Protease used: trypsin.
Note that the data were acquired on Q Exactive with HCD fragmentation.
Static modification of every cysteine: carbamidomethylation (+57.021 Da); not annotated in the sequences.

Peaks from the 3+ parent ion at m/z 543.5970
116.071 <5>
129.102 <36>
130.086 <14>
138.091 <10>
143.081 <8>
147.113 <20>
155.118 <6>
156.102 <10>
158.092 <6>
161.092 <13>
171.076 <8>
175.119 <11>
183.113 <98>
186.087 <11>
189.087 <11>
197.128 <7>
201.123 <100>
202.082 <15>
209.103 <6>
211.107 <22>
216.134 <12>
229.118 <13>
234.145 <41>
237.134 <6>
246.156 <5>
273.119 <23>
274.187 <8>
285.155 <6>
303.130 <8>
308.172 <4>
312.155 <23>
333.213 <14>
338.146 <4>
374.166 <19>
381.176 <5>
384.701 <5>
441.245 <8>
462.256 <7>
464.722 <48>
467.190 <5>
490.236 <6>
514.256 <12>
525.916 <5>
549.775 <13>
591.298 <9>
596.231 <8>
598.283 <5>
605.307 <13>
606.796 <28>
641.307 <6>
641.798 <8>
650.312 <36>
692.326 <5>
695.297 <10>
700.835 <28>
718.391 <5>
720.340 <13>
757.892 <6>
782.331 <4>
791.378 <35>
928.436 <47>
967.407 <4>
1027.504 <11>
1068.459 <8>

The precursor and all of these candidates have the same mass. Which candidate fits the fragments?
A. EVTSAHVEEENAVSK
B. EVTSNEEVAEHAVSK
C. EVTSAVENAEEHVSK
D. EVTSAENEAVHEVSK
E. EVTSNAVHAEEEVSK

Candidate E, EVTSNAVHAEEEVSK. Match counts for b and y ions: 7 for A, 8 for B, 7 for C, 8 for D and 16 for E.

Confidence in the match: 99%
Ion assignments:
m/z 147.113: y1
m/z 234.145: y2
m/z 333.213: y3
m/z 462.256: y4
m/z 591.298: y5
m/z 720.340: y6
m/z 791.378: y7
m/z 928.436: y8
m/z 464.722: y8(2+)
m/z 1027.504: y9
m/z 514.256: y9(2+)
m/z 549.775: y10(2+)
m/z 606.796: y11(2+)
m/z 650.312: y12(2+)
m/z 700.835: y13(2+)
m/z 229.118: b2
m/z 129.102: y1-H2O
m/z 130.086: y1-NH3
m/z 216.134: y2-H2O
m/z 598.283: y11-NH3(2+)
m/z 641.307: y12-H2O(2+)
m/z 641.798: y12-NH3(2+)
m/z 692.326: y13-NH3(2+)
m/z 211.107: b2-H2O
m/z 312.155: b3-H2O
m/z 201.123: a2
m/z 158.092: int. NA-CO
m/z 161.092: int. TS-CO
m/z 171.076: int. TS-H2O
m/z 186.087: int. NA
m/z 189.087: int. TS
m/z 202.082: int. SN
m/z 209.103: int. HA
m/z 237.134: int. VH
m/z 273.119: int. SNA
m/z 285.155: int. NAV
m/z 303.130: int. TSN
m/z 308.172: int. AVH
m/z 338.146: int. HAE
m/z 374.166: int. TSNA
m/z 467.190: int. HAEE